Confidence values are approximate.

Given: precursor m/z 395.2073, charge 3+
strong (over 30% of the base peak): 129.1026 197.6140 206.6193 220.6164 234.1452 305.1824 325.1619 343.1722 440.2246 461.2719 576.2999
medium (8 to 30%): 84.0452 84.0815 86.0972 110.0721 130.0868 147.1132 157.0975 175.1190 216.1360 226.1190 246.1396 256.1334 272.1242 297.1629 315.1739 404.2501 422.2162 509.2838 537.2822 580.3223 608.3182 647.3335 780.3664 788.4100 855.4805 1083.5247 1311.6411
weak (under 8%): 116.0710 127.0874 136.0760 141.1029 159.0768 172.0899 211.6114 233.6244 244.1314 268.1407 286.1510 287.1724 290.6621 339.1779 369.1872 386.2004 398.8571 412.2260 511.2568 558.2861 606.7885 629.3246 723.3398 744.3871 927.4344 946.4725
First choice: ERGPPADGVASK
Reliability: 0.99
Formula: C49H82N16O18 | Calculated mass: 1182.5993 Da | Mass error: +0.7 ppm | Protein: RRM domain-containing protein (BJF96_g2511, A0A2J8FCL4) | Protein positions: 222-233 | Order not shown by the fragments: E1-R2
Peak assignments: {"343.1722": "b3", "305.1824": "y3", "325.1619": "b3-H2O", "576.2999": "y6", "440.2246": "b4", "129.1026": "y1-H2O", "220.6164": "b4 2+", "461.2719": "y5", "234.1452": "y2", "147.1132": "y1", "509.2838": "a5", "647.3335": "y7", "537.2822": "b5", "84.0815": "imm K-NH3", "422.2162": "b4-H2O", "272.1242": "internal DGV", "130.0868": "y1-NH3", "608.3182": "b6", "780.3664": "b8", "315.1739": "a3", "216.1360": "y2-H2O", "580.3223": "a6", "157.0975": "internal GV", "84.0452": "imm E-H2O", "404.2501": "y4", "268.1407": "b2-H2O", "744.3871": "y8", "558.2861": "y6-H2O", "286.1510": "b2", "723.3398": "b7", "287.1724": "y3-H2O", "172.0899": "b3 2+", "159.0768": "internal AS", "211.6114": "b4-H2O 2+", "629.3246": "y7-H2O"}

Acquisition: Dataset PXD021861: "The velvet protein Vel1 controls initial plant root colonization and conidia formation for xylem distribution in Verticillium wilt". The origin of the sample is Verticillium dahliae JR2. The study characterises the four velvet proteins of the plant-pathogenic fungus Verticillium dahliae (Vel1, Vel2, Vel3, Vos1) in development, secondary metabolism and tomato infection. For the proteomics part, GFP-tagged velvet proteins were affinity-purified from vegetative mycelium with GFP-Trap beads and compared with free GFP and wild-type controls to find interaction partners. Sample details: strain: JR2; material: mycelium; medium: potato dextrose medium; time: 72 h growth; extract: GFP-Trap affinity pull-down. Digestion protease: trypsin. These spectra were measured on Q Exactive HF. Multiply charged fragments may be listed at their singly charged m/z, since the data were charge-deconvoluted.